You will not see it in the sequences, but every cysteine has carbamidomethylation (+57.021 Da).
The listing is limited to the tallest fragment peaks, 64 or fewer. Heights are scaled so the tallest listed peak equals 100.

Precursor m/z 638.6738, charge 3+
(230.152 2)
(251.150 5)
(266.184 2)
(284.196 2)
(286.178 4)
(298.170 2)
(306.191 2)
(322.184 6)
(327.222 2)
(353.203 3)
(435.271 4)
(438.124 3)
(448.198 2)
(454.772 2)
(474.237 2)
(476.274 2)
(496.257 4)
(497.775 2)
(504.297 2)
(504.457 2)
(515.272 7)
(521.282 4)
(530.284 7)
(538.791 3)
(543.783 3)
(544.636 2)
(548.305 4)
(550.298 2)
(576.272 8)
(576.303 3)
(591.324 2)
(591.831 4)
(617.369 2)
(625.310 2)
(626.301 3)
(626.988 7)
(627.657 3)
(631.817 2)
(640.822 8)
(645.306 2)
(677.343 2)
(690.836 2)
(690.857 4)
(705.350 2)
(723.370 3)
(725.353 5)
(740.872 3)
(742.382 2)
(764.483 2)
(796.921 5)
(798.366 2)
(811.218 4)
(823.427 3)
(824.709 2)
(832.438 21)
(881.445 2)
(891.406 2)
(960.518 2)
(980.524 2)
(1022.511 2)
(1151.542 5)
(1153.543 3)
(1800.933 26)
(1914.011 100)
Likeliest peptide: LHAIVTKPYGEDSEAKR
Conf.: 0.99
Also possible: n/a
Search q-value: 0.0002 | Species: Caulobacter vibrioides | Neutral mass: 1913.000 Da | Order taken from the database: T6-K7, P8-Y9, G10-E11, D12-R17
Ions assigned:
251.15 b2+
284.20 int AIV
322.18 b3+
435.27 b4+
576.27 y10++
617.37 b6-H2O+
690.84 y12++
705.35 y6+
796.92 y14++
823.43 y15-H2O++
832.44 y15++
891.41 y8+
1151.54 y10+
1800.93 y16+
1914.01 parent+

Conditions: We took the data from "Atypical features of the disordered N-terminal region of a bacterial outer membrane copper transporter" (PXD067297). Sample species: Caulobacter vibrioides NA1000. Sample conditions: strain: NA1000; medium: PYE. Peptides were generated by digestion with trypsin. Instrument | timsTOF Pro.